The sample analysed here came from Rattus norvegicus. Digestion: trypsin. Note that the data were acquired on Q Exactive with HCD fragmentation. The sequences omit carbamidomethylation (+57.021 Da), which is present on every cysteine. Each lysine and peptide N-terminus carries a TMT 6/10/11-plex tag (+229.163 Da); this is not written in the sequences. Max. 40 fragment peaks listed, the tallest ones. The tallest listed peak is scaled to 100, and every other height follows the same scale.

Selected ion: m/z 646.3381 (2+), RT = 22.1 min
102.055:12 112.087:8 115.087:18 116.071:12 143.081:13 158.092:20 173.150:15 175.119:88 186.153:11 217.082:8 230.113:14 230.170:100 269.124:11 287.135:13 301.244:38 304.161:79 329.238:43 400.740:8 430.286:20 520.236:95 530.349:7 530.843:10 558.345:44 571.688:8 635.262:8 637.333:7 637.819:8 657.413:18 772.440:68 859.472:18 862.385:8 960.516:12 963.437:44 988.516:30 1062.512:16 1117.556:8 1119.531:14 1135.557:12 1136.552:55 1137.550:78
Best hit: VTQVDSEER
Posterior probability: 0.99
Monoisotopic mass: 1290.6618 Da
Share of listed intensity explained: 74%
Source protein: Nuclear envelope integral membrane protein 1 (Nemp1, M0R7R7)
Position in protein: 94-102
Explained peaks: 175.119 y1, 304.161 y2, 520.236 y4, 635.262 y5, 862.385 y7, 963.437 y8, 329.238 b1, 430.286 b2, 558.345 b3, 657.413 b4, 772.440 b5, 859.472 b6, 988.516 b7, 1117.556 b8, 158.092 y1-NH3, 287.135 y2-NH3, 301.244 a1, 530.349 a3, 960.516 a7, 637.333 prec-H2O²⁺, 637.819 prec-NH3²⁺, 217.082 int SE, 230.113 int TQ, 102.055 immonium E, 112.087 immonium R-NH3, 230.170 tag ion